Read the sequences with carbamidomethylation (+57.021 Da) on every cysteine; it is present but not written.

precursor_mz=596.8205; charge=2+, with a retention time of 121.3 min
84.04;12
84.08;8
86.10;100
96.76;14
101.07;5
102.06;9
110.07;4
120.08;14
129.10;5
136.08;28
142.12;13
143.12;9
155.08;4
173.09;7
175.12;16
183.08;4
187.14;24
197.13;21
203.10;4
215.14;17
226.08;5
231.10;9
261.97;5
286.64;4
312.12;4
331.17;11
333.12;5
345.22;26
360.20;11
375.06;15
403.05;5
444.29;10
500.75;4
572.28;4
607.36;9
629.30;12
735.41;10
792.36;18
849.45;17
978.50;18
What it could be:
1. LTENQYVGLR | 99%
PTMs: none | Calculated monoisotopic mass: 1191.6248 Da | Precursor error: +1.4 ppm | Intensity explained: 64% | Bonds covered: 7 of 9 | Protein match: glutamine--tRNA ligase (TRIADDRAFT_37025, B3RIA1) | Residues: 613-622 | Order taken from the database: L1-T2, G8-L9
Fragment ions:
84.04;12 = E-H2O immonium
84.08;8 = ?
86.10;100 = L/I immonium
96.76;14 = ?
101.07;5 = Q immonium
102.06;9 = E immonium
110.07;4 = ?
120.08;14 = ?
129.10;5 = ?
136.08;28 = Y immonium
142.12;13 = ?
143.12;9 = ?
155.08;4 = ?
173.09;7 = ?
175.12;16 = y1
183.08;4 = ?
187.14;24 = a2
197.13;21 = b2-H2O
203.10;4 = internal-TE-CO
215.14;17 = b2
226.08;5 = ?
231.10;9 = internal-TE
261.97;5 = ?
286.64;4 = ?
312.12;4 = ?
331.17;11 = ?
333.12;5 = ?
345.22;26 = y3
360.20;11 = ?
375.06;15 = ?
403.05;5 = ?
444.29;10 = y4
500.75;4 = ?
572.28;4 = ?
607.36;9 = y5
629.30;12 = ?
735.41;10 = y6
792.36;18 = ?
849.45;17 = y7
978.50;18 = y8

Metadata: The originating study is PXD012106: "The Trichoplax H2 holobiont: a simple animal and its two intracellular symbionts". Sample origin: Trichoplax sp. H2. Experimental condition: material: whole animals. Digest: trypsin. Spectra from Q Exactive, fragmentation method HCD.